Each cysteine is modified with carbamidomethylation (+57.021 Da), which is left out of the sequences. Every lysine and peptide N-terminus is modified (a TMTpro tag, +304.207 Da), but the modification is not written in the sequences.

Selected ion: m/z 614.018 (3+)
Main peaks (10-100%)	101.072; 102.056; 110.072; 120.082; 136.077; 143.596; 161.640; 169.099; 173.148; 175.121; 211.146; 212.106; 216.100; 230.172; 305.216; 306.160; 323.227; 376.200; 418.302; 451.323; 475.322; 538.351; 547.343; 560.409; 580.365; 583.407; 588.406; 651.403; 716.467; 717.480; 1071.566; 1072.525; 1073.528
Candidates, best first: {"IGLQSQEEAEK": "99%"}
Mods: only the fixed ones; Formula: C67[13C]14H136N16[15N]4O27; Intensity explained: 47%; Protein's organism: Mus musculus; Measured neutral mass: 1839.032 Da; Residues whose order the peaks leave open: S5-E8
Annotation: 451.323 is y1 | 580.365 is y2 | 651.403 is y3 | 418.302 is b1 | 475.322 is b2 | 588.406 is b3 | 716.467 is b4 | 560.409 is a3 | 101.072 is imm Q | 102.056 is imm E | 305.216 is intact tag

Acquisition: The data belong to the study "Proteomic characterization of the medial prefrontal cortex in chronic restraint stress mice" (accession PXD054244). Organism of origin: Mus musculus. Sample conditions: material: medial prefrontal cortex. Proteolysis was carried out with trypsin. Acquisition instrument: Orbitrap Fusion Lumos.